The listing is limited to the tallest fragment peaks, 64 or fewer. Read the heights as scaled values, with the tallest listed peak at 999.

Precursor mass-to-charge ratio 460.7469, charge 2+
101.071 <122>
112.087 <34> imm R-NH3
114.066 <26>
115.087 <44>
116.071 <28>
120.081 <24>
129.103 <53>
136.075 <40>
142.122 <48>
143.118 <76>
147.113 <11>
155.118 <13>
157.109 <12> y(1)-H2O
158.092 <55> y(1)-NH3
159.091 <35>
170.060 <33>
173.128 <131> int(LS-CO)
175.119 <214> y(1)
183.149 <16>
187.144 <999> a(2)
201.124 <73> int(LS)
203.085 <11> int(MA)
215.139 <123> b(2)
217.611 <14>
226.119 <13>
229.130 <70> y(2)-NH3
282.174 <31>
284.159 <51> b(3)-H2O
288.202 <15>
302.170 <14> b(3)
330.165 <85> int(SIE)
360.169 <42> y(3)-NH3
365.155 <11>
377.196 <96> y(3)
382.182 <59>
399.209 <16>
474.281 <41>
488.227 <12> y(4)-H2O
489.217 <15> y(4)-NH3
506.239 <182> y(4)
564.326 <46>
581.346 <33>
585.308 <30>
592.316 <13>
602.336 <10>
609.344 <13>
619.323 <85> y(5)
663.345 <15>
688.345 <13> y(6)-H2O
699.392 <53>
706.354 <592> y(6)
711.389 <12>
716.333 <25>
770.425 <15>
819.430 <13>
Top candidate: TLSIEMAR (99%)
Modifications: none
Molecular formula: C38H69N11O13S
Calculated mass: 919.4797 Da
Precursor error: -0.5 ppm
Matched intensity: 74%
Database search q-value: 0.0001
Protein's organism: Neurospora crassa

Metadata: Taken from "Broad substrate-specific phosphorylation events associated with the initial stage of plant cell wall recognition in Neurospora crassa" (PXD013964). The analysed material came from Neurospora crassa. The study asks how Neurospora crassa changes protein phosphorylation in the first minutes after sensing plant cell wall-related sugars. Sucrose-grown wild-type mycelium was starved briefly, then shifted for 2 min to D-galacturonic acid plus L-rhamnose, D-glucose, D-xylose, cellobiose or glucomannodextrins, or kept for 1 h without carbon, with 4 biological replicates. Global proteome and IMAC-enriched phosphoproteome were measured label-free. Conditions of this sample: strain: FGSC 2489; genotype: wild type; medium: Vogel's salts, pre-grown on 2% sucrose; treatment: glucomannodextrins; dose: 2 mM; time: 2 minute. Cleaved with trypsin. The spectra were recorded on Q Exactive.